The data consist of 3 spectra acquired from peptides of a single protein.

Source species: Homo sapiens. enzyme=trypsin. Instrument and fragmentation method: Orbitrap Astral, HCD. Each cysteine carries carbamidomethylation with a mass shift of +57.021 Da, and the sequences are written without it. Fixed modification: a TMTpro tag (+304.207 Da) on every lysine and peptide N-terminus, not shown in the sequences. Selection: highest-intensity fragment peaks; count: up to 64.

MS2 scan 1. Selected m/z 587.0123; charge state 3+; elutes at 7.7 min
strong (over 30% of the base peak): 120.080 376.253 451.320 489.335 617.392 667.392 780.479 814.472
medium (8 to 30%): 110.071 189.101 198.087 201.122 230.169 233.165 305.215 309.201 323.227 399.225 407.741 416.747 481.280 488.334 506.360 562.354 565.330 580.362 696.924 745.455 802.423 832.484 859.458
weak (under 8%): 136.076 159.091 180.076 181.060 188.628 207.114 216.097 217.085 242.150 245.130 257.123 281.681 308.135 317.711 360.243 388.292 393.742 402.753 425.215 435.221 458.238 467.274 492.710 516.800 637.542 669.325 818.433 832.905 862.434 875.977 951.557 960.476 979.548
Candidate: ALQQSFLSEK
P(correct): 0.99
Peak labels: immonium F (120.080), QS-H2O internal (198.087), LS internal (201.122), QS internal (216.097), LQ internal (242.150), QQ internal (257.123), y2-H2O^2+ (281.681), cleaved tag (305.215), b1 (376.253), SFLS internal (435.221), y1 (451.320), b2 (489.335), y2-H2O (562.354), y2 (580.362), b3 (617.392), y3 (667.392), b4 (745.455), y4 (780.479), b5-H2O (814.472), b5 (832.484), a6 (951.557), b6 (979.548)

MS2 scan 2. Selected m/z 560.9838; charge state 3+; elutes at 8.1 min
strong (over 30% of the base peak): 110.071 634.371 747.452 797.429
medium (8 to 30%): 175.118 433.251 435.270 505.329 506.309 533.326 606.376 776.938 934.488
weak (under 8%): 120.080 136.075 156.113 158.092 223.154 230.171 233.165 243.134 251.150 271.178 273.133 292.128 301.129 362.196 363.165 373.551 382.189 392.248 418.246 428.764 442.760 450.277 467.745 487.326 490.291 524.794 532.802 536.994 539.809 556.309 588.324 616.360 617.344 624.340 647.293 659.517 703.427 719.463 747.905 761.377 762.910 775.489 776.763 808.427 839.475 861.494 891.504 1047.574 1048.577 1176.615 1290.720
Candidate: SLELHYQAFLR
P(correct): 0.99
Peak labels: immonium H (110.071), immonium F (120.080), immonium Y (136.075), y1-NH3 (158.092), y1 (175.118), LH-CO internal (223.154), LE internal (243.134), LH internal (251.150), y2-NH3 (271.178), HY-CO internal (273.133), YQ internal (292.128), HY internal (301.129), YQA internal (363.165), b1 (392.248), y3-NH3 (418.246), y3 (435.270), b5^2+ (442.760), y7^2+ (467.745), b2 (505.329), y4 (506.309), b7^2+ (588.324), a3 (606.376), b3-H2O (616.360), y5-NH3 (617.344), b3 (634.371), a4 (719.463), b4 (747.452), y6 (797.429), y7 (934.488), b6 (1047.574), y9 (1176.615)

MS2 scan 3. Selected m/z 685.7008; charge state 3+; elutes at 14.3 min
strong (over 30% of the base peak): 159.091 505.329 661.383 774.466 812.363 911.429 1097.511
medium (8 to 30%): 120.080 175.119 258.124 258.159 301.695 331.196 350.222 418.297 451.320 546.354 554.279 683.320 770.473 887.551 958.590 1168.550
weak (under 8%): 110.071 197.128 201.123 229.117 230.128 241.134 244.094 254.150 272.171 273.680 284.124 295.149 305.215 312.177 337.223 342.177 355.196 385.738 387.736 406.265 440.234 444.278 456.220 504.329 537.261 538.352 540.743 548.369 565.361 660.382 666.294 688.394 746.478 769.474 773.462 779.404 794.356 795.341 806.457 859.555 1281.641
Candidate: LQDLLAWVEENQHR
P(correct): 0.99
Peak labels: immonium H (110.071), immonium W (159.091), y1 (175.119), DL-CO internal (201.123), DL internal (229.117), AW-CO internal (230.128), QD internal (244.094), AW internal (258.124), y2-NH3 (295.149), cleaved tag (305.215), y2 (312.177), b1 (418.297), y3 (440.234), y7^2+ (456.220), y8-NH3^2+ (540.743), b2 (546.354), y4 (554.279), b3 (661.383), y5-NH3 (666.294), y5 (683.320), b4 (774.466), y6-H2O (794.356), y6-NH3 (795.341), y6 (812.363), a5 (859.555), b5 (887.551), y7 (911.429), b6 (958.590), y8 (1097.511), y9 (1168.550), y10 (1281.641)

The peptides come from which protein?
Plectin (PLEC, Q15149).